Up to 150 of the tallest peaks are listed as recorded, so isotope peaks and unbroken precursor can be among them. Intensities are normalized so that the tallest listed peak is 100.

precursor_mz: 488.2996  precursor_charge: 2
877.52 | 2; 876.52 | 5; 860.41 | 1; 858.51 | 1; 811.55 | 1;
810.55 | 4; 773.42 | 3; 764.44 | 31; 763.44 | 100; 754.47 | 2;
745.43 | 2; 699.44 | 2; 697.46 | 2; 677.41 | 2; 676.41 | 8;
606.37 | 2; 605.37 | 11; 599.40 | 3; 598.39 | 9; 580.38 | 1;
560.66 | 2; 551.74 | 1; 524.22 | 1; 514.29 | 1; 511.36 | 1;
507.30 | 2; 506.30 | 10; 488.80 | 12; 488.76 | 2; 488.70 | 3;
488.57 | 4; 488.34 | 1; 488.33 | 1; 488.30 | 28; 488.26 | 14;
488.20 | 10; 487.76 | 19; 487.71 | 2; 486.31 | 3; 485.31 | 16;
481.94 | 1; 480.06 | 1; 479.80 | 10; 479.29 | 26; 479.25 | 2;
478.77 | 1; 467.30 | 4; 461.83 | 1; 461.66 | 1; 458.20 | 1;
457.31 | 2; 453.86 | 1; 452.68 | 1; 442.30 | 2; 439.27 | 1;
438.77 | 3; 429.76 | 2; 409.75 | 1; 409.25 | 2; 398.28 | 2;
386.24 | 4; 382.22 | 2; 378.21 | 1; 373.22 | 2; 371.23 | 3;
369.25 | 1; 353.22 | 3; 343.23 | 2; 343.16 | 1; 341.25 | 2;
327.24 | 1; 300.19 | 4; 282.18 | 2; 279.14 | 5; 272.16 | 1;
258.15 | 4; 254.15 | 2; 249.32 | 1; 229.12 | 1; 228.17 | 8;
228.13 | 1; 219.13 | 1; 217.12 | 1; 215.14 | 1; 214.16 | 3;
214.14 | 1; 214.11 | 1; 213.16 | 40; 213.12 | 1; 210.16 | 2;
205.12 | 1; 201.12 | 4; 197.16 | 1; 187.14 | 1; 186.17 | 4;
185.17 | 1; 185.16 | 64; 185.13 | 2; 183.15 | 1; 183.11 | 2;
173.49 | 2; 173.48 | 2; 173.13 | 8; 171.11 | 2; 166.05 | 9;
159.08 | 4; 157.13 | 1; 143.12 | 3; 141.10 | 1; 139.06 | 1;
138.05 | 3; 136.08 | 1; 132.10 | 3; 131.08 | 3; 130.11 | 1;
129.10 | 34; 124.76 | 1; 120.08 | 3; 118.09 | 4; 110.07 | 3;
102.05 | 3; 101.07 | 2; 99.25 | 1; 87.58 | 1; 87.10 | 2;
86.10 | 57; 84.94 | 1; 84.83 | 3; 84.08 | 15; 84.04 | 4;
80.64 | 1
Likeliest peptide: VLSAVKVLM[Oxidation]
Chance of being right: 99%
Mods: oxidation on M9
Chemical formula: C44H82N10O12S
Error: +1.2 ppm
Explained intensity: 72%
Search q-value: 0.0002
Fragment assignments: Imm-K-NH3 (84.08); Imm-L/I (86.10); Imm-L/I 13C (87.10); y1-CH4SO (102.05); internal SA-CO (131.08); internal AV-CO (143.12); internal SA (159.08); y1 (166.05); internal AV (171.11); internal LS-CO (173.13); internal LS-H2O (183.11); a2 (185.16); a2 13C (186.17); internal LS (201.12); b2 (213.16); b2 13C (214.16); y2-CH4SO (215.14); internal VK (228.17); internal LSA-H2O (254.15); internal SAV (258.15); internal LSA (272.16); y2 (279.14); b3-H2O (282.18); b3 (300.19); internal VKV (327.24); internal KVL (341.25); a4 (343.23); b4-H2O (353.22); b4 (371.23); y7-H2O(2+) (373.22); y3 (378.21); y7(2+) (382.22); internal SAVK (386.24); internal AVKV (398.28); y8-H2O(2+) (429.76); y8(2+) (438.77); y8(2+) 13C (439.27); y4-CH4SO (442.30); precursor-H2O(2+) (479.29); precursor-H2O(2+) 13C (479.80); precursor(2+) (488.30); y4 (506.30); y4 13C (507.30); b6-H2O (580.38); b6 (598.39); b6 13C (599.40); y5 (605.37); y5 13C (606.37); y6 (676.41); y6 13C (677.41); b7 (697.46); y7-CH4SO (699.44); y7-H2O (745.43); y7 (763.44); y7 13C (764.44); b8 (810.55); b8 13C (811.55); y8-H2O (858.51); y8 (876.52); y8 13C (877.52)

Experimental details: Derived from Homo sapiens. Experimental condition: run type: fraction series; strain: SK-N-MC expressing HLA-A*02:01; material: cells; health: Ewing sarcoma; treatment: interferon gamma; dose: 100 IU/mL; time: 24 h; extract: HLA class I peptides (bb7.2 immunoprecipitation); fraction: 5. Proteolytic digestion was not part of the sample preparation. Which instrument and fragmentation? Orbitrap Fusion and HCD.